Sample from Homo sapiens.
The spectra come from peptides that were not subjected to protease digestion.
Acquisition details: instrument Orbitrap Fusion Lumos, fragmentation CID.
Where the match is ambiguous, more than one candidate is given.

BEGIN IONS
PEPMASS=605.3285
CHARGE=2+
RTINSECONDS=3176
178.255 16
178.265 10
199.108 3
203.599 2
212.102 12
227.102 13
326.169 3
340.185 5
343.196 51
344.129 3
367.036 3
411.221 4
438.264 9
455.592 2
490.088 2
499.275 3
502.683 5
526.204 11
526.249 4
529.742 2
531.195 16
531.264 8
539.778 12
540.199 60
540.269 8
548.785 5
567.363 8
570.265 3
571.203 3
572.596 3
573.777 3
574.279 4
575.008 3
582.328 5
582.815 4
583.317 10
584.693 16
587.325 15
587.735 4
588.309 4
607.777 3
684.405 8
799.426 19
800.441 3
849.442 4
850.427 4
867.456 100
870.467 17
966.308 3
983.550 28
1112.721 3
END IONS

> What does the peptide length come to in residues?
11 residues long.

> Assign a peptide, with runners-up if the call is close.
PELADKNVPNL
Match confidence: 99%

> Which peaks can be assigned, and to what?
343.196 y3+, 684.405 y6+, 799.426 y7+, 870.467 y8+, 983.550 y9+, 227.102 b2+, 340.185 b3+, 411.221 b4+, 526.249 b5+, 867.456 b8+, 539.778 b10++, 326.169 y3-NH3+, 849.442 b8-H2O+, 850.427 b8-NH3+, 531.264 b10-NH3++, 199.108 a2+, 212.102 int. PN